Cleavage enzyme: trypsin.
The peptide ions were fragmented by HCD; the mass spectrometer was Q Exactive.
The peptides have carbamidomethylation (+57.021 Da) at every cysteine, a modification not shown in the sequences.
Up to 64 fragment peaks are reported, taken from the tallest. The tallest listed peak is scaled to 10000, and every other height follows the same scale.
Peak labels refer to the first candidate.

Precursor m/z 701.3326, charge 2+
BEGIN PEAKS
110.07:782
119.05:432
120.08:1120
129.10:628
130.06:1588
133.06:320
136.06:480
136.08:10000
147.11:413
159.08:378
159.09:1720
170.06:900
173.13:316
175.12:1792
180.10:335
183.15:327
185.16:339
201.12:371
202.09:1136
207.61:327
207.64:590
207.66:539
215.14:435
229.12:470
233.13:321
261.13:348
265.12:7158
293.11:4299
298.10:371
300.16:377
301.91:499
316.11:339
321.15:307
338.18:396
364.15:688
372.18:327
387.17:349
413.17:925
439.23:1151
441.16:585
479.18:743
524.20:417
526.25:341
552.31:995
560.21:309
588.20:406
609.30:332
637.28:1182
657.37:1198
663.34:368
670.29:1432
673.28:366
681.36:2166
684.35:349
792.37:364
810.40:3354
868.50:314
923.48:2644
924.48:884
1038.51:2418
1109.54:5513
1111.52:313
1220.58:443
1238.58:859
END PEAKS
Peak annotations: 175.12: y1 +R | 338.18: y2 +Y | 439.23: y3 +T | 552.31: y4 +L | 681.36: y5 +E | 810.40: y6 +E | 923.48: y7 +L | 1038.51: y8 +D | 1109.54: y9 +A | 1238.58: y10 +E | 293.11: b2 +YE | 364.15: b3 +A | 479.18: b4 +D | 321.15: y2-NH3 | 1220.58: y10-H2O | 265.12: a2 | 201.12: int DL-CO | 215.14: int LT | 229.12: int DL | 298.10: int EAD-H2O | 300.16: int ADL | 316.11: int EAD | 372.18: int LEE | 136.08: Imm-Y
Proposed peptide: YEADLEELTYR
Match confidence: 99%
Not ruled out: n/a
Formula: C62H92N14O23; Matched intensity: 66%; Bonds covered: 10 of 10; Residues whose order the peaks leave open: none